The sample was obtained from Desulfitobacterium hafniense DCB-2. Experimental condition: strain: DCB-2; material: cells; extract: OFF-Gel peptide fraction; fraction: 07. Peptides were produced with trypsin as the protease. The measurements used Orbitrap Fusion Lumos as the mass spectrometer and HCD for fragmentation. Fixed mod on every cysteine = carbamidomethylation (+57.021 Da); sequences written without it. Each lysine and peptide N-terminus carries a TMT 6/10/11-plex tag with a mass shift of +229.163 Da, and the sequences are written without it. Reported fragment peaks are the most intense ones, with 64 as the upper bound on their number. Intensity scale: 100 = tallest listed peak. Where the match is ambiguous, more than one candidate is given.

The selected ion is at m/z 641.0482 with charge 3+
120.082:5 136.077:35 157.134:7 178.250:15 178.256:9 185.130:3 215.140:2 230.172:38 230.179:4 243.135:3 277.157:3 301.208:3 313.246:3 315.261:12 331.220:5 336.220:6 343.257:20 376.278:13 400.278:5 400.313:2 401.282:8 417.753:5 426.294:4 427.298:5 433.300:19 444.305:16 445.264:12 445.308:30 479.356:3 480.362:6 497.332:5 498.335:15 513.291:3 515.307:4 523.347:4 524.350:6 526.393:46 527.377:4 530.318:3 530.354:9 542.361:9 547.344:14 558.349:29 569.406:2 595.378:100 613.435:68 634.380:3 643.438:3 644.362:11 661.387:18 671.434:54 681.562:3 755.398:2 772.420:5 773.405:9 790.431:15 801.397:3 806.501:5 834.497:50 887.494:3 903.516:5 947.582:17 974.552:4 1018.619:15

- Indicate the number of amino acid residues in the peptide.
  13 residues long.

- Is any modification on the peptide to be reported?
  No modifications to list.

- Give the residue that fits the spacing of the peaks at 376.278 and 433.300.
  Taking the difference yields 57.022, in agreement with glycine (G), residue mass 57.021.

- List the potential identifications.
  TNLLYLAIENNGK
Conf.: almost certain

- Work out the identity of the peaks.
  136.077: imm. Y | 157.134: internal LA-CO | 185.130: internal LA | 215.140: internal IE-CO | 230.172: whole tag | 243.135: internal IE | 277.157: internal LY | 331.220: b1 | 376.278: y1 | 433.300: y2 | 445.264: b2 | 530.318: y3-NH3 | 530.354: a3 | 547.344: y3 | 558.349: b3 | 643.438: a4 | 644.362: y4-NH3 | 661.387: y4 | 671.434: b4 | 772.420: y5-H2O | 773.405: y5-NH3 | 790.431: y5 | 806.501: a5 | 834.497: b5 | 903.516: y6 | 947.582: b6 | 974.552: y7 | 1018.619: b7

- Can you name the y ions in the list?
  y1, y2, y3, y4, y5, y6 and y7.

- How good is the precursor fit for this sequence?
  The calculated value is m/z 641.0435, and the resulting error is +7.4 ppm.

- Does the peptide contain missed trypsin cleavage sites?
  Missed cleavages: none.